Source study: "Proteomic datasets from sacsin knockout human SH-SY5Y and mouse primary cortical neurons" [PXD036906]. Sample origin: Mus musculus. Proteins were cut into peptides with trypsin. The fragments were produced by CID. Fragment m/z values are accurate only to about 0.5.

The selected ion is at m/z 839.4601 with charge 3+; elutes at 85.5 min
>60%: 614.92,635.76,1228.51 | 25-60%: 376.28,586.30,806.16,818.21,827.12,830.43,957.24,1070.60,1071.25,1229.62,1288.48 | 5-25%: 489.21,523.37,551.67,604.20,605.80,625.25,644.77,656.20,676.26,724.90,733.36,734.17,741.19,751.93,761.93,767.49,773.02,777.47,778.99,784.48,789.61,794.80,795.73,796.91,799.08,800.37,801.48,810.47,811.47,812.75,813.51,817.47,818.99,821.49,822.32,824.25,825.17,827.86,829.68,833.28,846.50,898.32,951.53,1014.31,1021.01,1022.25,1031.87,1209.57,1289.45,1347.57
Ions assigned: y1 at 376.28, y2 at 489.21, y3 at 604.20, y4 at 733.36, y9 at 1228.51, y9++ at 614.92, y16++ at 951.53, b7 at 898.32, b11 at 1288.48, b11++ at 644.77, b18++ at 1014.31, b19++ at 1070.60, b11-H2O++ at 635.76, b14-H2O++ at 777.47, b10-H2O++ or y3-H2O at 586.30, parent-H2O+++ at 833.28, y9 13C at 1229.62, b11 13C at 1289.45
Best candidate: [+229.1629]-GQSLPSVM[+15.9949]GSVPEGVLEDIK[+229.1629] (high, 90%)
Mods: a TMT 6/10/11-plex tag on the N-terminus, oxidation on M8 and a TMT 6/10/11-plex tag on K20 | Elemental formula: C104[13C]8H188N24[15N]2O36S | Calculated monoisotopic mass: 2515.3609 Da | Error: -1.0 ppm | Intensity explained: 47% | Cleavages seen: 7 of 19 | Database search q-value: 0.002 | From protein: Actin-related protein 10 (Actr10, Q9QZB7) | Position in protein: 192-211 | Measured neutral mass: 2515.358 Da | Order not shown by the fragments: G1-L4, P5-V7, M8-V11, P12-L16